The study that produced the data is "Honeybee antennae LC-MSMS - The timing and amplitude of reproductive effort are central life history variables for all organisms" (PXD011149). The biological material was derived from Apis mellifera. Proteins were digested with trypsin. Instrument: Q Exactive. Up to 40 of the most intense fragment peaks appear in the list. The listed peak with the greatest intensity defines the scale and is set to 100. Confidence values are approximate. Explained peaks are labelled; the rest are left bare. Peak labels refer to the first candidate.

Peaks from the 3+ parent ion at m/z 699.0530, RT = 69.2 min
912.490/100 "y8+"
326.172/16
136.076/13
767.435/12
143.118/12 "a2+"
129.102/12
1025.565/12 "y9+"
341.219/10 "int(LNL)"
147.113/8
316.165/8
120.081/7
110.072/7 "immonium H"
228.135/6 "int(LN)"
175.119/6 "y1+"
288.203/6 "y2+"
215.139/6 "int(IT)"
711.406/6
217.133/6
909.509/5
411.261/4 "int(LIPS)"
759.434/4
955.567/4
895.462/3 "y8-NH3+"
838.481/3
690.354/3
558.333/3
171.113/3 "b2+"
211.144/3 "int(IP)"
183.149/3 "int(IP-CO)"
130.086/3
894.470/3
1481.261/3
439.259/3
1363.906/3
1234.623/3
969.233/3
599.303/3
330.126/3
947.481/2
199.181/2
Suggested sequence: GITSIEELNLIPSTTHTIR
Assignment confidence: fairly high
Modified residues: none
Elemental formula: C91H155N25O31
Bonds covered: 5 of 18
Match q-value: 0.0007
From protein: Slit homolog 1 protein isoform X1 (LOC727408, A0A7M7G0F9)
Precursor neutral mass: 2094.137 Da
Order taken from the database: G1-I2, T3-L10, P12-T17